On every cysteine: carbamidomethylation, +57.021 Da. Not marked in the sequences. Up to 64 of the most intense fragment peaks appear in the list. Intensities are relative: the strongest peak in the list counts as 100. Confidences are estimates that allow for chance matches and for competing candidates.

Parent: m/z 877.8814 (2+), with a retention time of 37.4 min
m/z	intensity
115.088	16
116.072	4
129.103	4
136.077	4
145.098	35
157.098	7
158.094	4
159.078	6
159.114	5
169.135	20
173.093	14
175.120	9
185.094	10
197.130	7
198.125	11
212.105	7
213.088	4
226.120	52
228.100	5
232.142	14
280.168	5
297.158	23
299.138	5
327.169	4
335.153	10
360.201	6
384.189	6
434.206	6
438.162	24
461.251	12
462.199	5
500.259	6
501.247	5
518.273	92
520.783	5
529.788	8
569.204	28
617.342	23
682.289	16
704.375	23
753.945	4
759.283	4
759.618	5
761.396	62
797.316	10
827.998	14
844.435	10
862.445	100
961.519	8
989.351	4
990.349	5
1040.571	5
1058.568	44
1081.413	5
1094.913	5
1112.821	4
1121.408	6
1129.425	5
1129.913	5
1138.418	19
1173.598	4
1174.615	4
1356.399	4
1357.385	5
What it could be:
1. YCEEDPVTGSVGTQGR - 90%
Molecular formula: C71H111N21O29S | Monoisotopic mass: 1753.7577 Da | Error: -5.4 ppm | Matched intensity: 56% | Bond coverage: 12 of 15 | Taxon: Homo sapiens | Measured neutral mass: 1753.748 Da
Peak identities:
m/z 129.103: int(VG-CO)
m/z 136.077: imm. Y
m/z 157.098: int(VG)
m/z 158.094: y1-NH3
m/z 159.078: int(TG)
m/z 169.135: int(PV-CO)
m/z 175.120: y1
m/z 185.094: int(DP-CO)
m/z 197.130: int(PV)
m/z 213.088: int(DP)
m/z 232.142: y2
m/z 360.201: y3
m/z 461.251: y4
m/z 500.259: y5-H2O
m/z 501.247: y5-NH3
m/z 518.273: y5
m/z 520.783: y11-H2O^2+
m/z 529.788: y11^2+
m/z 617.342: y6
m/z 704.375: y7
m/z 761.396: y8
m/z 844.435: y9-H2O
m/z 862.445: y9
m/z 961.519: y10
m/z 1058.568: y11
m/z 1173.598: y12

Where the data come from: Sample from Homo sapiens. The method of fragmentation was HCD.